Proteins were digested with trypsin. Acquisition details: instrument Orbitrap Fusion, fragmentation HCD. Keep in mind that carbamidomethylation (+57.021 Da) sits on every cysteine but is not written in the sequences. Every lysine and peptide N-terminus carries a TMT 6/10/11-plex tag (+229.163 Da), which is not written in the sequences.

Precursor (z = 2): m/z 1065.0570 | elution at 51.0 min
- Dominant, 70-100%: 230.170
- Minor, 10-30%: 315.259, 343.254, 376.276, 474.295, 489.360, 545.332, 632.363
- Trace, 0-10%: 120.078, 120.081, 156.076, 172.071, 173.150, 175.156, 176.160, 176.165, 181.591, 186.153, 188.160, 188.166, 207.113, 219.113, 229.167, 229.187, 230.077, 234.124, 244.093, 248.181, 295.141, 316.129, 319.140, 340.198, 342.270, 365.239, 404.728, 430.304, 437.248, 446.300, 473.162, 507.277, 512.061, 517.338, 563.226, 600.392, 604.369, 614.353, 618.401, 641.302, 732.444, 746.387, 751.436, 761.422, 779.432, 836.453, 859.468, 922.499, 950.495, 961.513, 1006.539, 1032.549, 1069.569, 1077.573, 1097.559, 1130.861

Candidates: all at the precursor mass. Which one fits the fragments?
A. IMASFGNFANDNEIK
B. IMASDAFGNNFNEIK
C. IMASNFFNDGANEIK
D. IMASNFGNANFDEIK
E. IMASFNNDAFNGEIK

Answer: A

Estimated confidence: secure, 99%
What each peak is: immonium F at 120.08, internal-GN at 172.07, internal-FA at 219.11, internal-ND at 230.08, intact tag at 230.17, internal-NE at 244.09, a1 at 315.26, internal-FGN at 319.14, b1 at 343.25, y1 at 376.28, a2 at 446.30, internal-NDNE at 473.16, b2 at 474.30, y2 at 489.36, a3 at 517.34, b3 at 545.33, y3-18 at 600.39, a4 at 604.37, b4-18 at 614.35, y3 at 618.40, b4 at 632.36, y4 at 732.44, a5 at 751.44, b5-18 at 761.42, b5 at 779.43, b6 at 836.45, a7 at 922.50, b7 at 950.50, y6 at 961.51, y7 at 1032.55, a8 at 1069.57, b8 at 1097.56